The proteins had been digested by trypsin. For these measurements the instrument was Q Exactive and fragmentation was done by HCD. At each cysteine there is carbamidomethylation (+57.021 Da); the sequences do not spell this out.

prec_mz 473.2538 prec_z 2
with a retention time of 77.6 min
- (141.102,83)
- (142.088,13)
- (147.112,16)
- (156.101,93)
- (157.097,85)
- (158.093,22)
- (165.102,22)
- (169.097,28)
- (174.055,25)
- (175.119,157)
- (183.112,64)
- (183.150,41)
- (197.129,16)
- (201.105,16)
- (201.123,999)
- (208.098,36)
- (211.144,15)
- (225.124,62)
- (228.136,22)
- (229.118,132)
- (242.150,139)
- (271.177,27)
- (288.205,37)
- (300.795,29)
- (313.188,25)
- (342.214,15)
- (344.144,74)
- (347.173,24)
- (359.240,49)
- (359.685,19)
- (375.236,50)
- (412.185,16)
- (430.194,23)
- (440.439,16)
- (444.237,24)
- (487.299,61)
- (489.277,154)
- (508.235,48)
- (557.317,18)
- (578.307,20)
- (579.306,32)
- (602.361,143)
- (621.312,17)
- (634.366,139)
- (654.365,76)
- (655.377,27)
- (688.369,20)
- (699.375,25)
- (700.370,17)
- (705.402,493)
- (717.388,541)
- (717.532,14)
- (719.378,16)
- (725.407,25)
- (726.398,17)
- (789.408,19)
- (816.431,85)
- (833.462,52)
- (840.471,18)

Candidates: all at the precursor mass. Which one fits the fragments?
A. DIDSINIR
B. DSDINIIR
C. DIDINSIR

DIDINSIR, labeled C.

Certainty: strong
Not ruled out: DLDLNSLR - very weak
Matched peaks (best match): 158.09 [y1-NH3]; 175.12 [y1]; 201.12 [a2]; 228.14 [int IN]; 229.12 [b2]; 271.18 [y2-NH3]; 288.21 [y2]; 344.14 [b3]; 375.24 [y3]; 430.19 [int DINS]; 489.28 [y4]; 602.36 [y5]; 699.38 [y6-H2O]; 717.39 [y6]
Likely interfering peptide: LQAFQALR/2 at m/z 473.78, with 242.15 [b2]; 313.19 [b3]; 359.24 [y3]; 487.30 [y4]; 634.37 [y5]; 705.40 [y6]; 833.46 [y7]